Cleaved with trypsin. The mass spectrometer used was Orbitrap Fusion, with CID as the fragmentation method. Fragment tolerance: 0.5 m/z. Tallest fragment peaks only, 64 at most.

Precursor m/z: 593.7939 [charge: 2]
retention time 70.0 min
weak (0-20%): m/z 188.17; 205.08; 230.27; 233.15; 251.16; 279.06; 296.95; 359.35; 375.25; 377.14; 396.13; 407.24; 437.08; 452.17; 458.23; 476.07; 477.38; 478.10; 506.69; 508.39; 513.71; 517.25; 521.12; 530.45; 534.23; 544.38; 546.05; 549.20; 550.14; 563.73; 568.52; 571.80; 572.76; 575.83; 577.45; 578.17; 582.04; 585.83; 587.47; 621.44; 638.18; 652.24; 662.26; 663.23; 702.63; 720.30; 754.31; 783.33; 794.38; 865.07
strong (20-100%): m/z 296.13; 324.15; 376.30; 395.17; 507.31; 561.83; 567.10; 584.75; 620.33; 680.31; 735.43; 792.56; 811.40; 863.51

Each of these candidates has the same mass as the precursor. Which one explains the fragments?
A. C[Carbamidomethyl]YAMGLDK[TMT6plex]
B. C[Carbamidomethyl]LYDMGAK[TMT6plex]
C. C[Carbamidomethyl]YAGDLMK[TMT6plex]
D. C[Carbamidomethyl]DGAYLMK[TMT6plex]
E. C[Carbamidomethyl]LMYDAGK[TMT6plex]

Pick C, C[Carbamidomethyl]YAGDLMK[TMT6plex].

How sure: 0.99
Peak assignments:
296.13	a2+
324.15	b2+
376.30	y1+
395.17	b3+
396.13	b3+ isotope
452.17	b4+
507.31	y2+
508.39	y2+ isotope
549.20	b5-H2O+
550.14	b5-H2O+ isotope
567.10	b5+
584.75	prec-H2O++
620.33	y3+
621.44	y3+ isotope
662.26	b6-H2O+
663.23	b6-H2O+ isotope
680.31	b6+
735.43	y4+
783.33	a7+
792.56	y5+
811.40	b7+
863.51	y6+